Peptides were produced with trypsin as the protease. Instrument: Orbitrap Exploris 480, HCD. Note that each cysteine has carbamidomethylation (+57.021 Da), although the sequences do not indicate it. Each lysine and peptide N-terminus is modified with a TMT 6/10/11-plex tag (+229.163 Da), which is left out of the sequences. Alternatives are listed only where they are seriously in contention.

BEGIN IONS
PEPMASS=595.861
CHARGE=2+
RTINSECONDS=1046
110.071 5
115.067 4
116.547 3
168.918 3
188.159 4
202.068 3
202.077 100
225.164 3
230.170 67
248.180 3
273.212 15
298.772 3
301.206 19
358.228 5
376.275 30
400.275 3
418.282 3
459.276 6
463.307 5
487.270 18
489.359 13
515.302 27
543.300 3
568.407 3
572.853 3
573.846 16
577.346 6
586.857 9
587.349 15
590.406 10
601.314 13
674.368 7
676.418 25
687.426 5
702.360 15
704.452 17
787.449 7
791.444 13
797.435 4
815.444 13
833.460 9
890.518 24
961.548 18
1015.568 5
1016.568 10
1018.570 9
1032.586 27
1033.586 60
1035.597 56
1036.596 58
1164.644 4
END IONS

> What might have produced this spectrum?
AGENTLK
How sure: high

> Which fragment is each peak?
230.170 is cleaved tag, 376.275 is y1, 890.518 is y6, 301.206 is b1, 487.270 is b3, 704.452 is y4, 702.360 is b5, 587.349 is p-NH3^2, 273.212 is a1, 815.444 is b6, 601.314 is b4, 489.359 is y2, 590.406 is y3, 586.857 is p-H2O^2, 787.449 is a6, 674.368 is a5, 459.276 is a3, 358.228 is b2, 687.426 is y4-NH3, 797.435 is b6-H2O